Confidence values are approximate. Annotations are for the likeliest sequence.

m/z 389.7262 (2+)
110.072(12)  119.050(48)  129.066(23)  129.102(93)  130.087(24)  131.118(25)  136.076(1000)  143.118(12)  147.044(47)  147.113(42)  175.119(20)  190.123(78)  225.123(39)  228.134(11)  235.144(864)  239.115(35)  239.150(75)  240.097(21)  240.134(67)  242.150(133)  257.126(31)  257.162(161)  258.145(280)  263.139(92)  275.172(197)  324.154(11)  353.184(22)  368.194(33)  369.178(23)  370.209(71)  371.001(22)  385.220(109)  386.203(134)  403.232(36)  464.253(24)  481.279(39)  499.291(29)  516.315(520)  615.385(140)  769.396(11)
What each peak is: y1+ +K (147.113), y2+ +Q (275.172), y3+ +Q (403.232), y4+ +L (516.315), y5+ +V (615.385), b2+ +YV (263.139), y1-H2O+ (129.102), y1-NH3+ (130.087), y2-H2O+ (257.162), y2-NH3+ (258.145), y3-H2O+ (385.220), y3-NH3+ (386.203), y4-NH3+ (499.291), a2+ (235.144), internal LQ (242.150), internal QQ (257.126), internal LQQ (370.209), immonium Y (136.076)
Putative peptide: YVLQQK - 99%
Formula: C36H59N9O10
Monoisotopic mass: 777.4385 Da
Protein: Serine/threonine-protein kinase Nek11 (NEK11, Q8NG66)
Protein's organism: Homo sapiens
Precursor neutral mass: 777.438 Da
Order taken from the database: none

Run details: The sample was taken from Homo sapiens. Digestion enzyme: trypsin. Precursor fragmentation: HCD.